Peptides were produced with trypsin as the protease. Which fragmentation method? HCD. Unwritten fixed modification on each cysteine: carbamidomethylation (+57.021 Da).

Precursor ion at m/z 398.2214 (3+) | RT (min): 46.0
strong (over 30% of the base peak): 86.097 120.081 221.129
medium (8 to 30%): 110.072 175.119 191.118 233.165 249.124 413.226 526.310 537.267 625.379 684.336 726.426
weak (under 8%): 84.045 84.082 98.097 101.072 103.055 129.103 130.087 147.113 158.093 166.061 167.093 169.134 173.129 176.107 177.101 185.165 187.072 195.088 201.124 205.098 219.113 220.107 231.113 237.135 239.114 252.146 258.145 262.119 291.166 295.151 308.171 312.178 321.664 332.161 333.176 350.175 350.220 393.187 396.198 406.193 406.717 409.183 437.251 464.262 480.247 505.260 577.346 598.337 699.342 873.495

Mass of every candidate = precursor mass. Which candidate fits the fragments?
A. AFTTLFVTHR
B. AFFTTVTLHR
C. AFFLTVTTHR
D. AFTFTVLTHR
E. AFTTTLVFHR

Candidate D. The number of matched b and y ions is 6 for A, 6 for B, 4 for C, 9 for D and 5 for E.

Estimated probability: 99%
Assigned peaks:
  86.097 imm. L/I
  110.072 imm. H
  120.081 imm. F
  158.093 y1-NH3
  173.129 internal TV-CO
  175.119 y1
  191.118 a2
  201.124 internal TV
  219.113 b2
  221.129 internal FT-CO
  231.113 internal FT-H2O
  239.114 internal TH
  249.124 internal FT
  295.151 y2-NH3
  312.178 y2
  396.198 y3-NH3
  413.226 y3
  437.251 y7++
  526.310 y4
  625.379 y5
  726.426 y6
  873.495 y7